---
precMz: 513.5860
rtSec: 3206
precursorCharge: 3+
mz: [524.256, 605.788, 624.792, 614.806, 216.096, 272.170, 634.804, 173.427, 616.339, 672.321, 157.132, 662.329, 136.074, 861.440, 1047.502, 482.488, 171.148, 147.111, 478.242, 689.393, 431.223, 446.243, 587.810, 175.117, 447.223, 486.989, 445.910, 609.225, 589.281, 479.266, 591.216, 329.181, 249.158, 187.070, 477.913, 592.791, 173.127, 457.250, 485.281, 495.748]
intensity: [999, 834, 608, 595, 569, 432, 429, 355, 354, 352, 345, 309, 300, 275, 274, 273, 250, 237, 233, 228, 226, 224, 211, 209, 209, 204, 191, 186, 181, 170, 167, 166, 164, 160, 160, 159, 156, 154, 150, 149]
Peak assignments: no assignments
Rank 1: none found
Neutral mass: 1537.736 Da

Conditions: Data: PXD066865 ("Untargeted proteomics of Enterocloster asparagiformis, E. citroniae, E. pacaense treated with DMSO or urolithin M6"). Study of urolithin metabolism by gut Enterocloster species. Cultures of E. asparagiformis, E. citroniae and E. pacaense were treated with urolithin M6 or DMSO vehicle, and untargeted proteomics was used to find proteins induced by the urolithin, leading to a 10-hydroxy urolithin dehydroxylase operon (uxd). Sample conditions: material: cell lysate; treatment: vehicle (DMSO); time: 4 h. The protein sample was treated with trypsin for digestion. The measurements were made on Orbitrap Fusion.